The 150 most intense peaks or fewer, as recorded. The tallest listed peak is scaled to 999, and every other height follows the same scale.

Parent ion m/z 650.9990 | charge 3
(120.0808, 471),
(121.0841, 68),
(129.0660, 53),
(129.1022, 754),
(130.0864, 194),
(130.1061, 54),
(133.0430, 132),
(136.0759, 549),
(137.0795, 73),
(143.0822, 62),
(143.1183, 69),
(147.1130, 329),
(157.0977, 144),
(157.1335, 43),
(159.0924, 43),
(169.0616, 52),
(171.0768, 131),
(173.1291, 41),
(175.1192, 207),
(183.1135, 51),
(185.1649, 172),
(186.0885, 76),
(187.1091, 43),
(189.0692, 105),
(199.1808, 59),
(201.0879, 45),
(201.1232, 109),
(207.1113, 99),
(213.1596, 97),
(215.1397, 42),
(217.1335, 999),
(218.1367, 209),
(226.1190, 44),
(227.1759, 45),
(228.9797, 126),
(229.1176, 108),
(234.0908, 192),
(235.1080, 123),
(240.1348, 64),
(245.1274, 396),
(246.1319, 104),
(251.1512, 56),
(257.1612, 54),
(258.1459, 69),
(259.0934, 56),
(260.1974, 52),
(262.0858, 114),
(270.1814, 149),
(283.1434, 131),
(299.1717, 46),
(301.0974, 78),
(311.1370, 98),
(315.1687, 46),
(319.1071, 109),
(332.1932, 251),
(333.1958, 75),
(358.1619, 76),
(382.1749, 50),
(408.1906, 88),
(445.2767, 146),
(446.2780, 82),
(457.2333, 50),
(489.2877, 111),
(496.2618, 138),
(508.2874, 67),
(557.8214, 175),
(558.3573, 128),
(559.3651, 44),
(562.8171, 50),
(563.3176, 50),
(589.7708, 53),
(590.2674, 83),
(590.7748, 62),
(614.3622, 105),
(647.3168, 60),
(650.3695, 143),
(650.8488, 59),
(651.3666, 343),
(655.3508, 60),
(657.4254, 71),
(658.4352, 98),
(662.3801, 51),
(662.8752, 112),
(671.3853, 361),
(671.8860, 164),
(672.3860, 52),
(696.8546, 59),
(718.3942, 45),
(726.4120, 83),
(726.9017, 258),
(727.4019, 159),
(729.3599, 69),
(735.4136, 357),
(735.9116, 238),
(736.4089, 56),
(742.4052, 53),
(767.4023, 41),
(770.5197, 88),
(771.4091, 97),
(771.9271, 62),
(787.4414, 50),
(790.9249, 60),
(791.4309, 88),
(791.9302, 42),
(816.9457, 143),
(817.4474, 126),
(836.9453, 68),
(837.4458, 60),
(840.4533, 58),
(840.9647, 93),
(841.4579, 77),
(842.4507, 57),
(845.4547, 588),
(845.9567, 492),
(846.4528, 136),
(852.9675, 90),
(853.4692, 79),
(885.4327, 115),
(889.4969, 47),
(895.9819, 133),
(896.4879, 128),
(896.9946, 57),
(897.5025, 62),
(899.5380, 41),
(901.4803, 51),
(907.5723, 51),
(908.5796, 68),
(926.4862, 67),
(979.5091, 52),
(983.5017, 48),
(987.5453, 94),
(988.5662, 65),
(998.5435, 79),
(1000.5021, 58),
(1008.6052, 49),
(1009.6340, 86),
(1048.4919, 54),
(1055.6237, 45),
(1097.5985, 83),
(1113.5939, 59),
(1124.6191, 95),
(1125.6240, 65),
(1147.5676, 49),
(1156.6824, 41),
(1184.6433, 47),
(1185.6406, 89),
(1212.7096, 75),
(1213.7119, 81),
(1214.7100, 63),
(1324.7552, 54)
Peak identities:
| m/z | ion |
|---|---|
| 175.1192 | y1 |
| 489.2877 | y4 |
| 508.2874 | y9^2+ |
| 557.8214 | y10^2+ |
| 614.3622 | y11^2+ |
| 671.3853 | y12^2+ |
| 735.4136 | y13^2+ |
| 816.9457 | y14^2+ |
| 845.4547 | y15^2+ |
| 895.9819 | y16^2+ |
| 262.0858 | b2 |
| 319.1071 | b3 |
| 998.5435 | y9-NH3 |
| 1097.5985 | y10-NH3 |
| 662.3801 | y12-H2O^2+ |
| 662.8752 | y12-NH3^2+ |
| 726.4120 | y13-H2O^2+ |
| 726.9017 | y13-NH3^2+ |
| 836.9453 | y15-NH3^2+ |
| 301.0974 | b3-H2O |
| 133.0430 | a1 |
| 234.0908 | a2 |
| 299.1717 | int. NAI |
| 136.0759 | immonium Y |
| 137.0795 | immonium Y iso1 |
| 671.8860 | y12^2+ iso1 |
| 672.3860 | y12^2+ iso2 |
| 727.4019 | y13-NH3^2+ iso1 |
| 735.9116 | y13^2+ iso1 |
| 736.4089 | y13^2+ iso2 |
| 817.4474 | y14^2+ iso1 |
| 837.4458 | y15-NH3^2+ iso1 |
| 845.9567 | y15^2+ iso1 |
| 846.4528 | y15^2+ iso2 |
| 896.4879 | y16^2+ iso1 |
| 896.9946 | y16^2+ iso2 |
| 897.5025 | y16^2+ iso3 |
Top candidate: C[Carbamidomethyl]TGYQNIVNAILDASRR
P(correct): 0.99
Monoisotopic mass: 1949.9741 Da; Intensity explained: 34%; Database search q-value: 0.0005; Neutral mass: 1949.975 Da; Residues the ladder does not order: N9-D13, A14-R16

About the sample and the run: Sample conditions: organism: Metallosphaera javensis; material: whole cells; treatment: none (host monoculture). Protease: trypsin. Peptides were fragmented with HCD and the spectra were recorded on Orbitrap Exploris 480.